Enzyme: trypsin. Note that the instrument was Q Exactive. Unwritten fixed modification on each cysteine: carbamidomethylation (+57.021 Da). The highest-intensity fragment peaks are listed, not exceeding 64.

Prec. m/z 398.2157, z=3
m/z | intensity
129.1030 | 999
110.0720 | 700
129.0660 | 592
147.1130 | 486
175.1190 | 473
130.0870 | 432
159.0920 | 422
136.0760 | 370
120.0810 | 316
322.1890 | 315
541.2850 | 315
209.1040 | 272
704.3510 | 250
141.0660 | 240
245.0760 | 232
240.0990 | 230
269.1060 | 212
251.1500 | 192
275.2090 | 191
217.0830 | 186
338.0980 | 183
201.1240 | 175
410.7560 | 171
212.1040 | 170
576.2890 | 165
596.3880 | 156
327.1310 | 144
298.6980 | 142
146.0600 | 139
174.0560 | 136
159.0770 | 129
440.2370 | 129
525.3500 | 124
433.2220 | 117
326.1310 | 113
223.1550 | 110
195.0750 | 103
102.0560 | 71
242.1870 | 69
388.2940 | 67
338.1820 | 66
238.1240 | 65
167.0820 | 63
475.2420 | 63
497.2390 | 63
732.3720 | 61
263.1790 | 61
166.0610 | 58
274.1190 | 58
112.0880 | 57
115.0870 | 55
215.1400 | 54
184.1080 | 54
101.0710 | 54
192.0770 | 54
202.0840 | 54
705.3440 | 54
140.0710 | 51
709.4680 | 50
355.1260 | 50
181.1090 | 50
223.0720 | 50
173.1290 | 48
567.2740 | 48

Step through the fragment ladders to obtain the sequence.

Neutral precursor mass: 1191.625 Da, from m/z 398.2157 at charge 3+.

y fragments, read from the C-terminus, starting with one water and one proton (19.018):
y1 147.1130: +128.0952 = K
y2 275.2090: +128.0960 = K
y3 388.2940: +113.0850 = L/I
y4 525.3500: +137.0560 = H
y5 596.3880: +71.0380 = A
y6 709.4680: +113.0800 = L/I
Remainder from the last y ion to MH+: 483.16 = an unread stretch

Here is the b series, read from the N-terminus and starting from a proton (1.007):
b? 240.0990: +239.0917 = an unread stretch
b? 355.1260: +115.0270 = D

Across the two ladders, b 355.1260 to the complement of y 709.4680: 129.05 = E

These steps get as far as [239.0917 Da]DELAHLKK, leaving the gaps open. L = Leu or Ile.

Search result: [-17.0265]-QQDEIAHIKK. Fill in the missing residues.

239.0917 = [-17.0265]-QQ (calculated 239.091)
The whole peptide comes to 1191.625 Da, against 1191.625 measured.

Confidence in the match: confident
Assigned peaks: y1-H2O = 129.1030, Imm-H = 110.0720, y1 = 147.1130, y1-NH3 = 130.0870, internal IAH = 322.1890, b2 = 240.0990, y2 = 275.2090, b3-NH3 = 338.0980, y7-H2O^2 = 410.7560, a2 = 212.1040, y5 = 596.3880, a3 = 327.1310, y5^2 = 298.6980, y4 = 525.3500, Imm-E = 102.0560, y3 = 388.2940, y4^2 = 263.1790, Imm-Q = 101.0710, y6 = 709.4680, b3 = 355.1260, b2-NH3 = 223.0720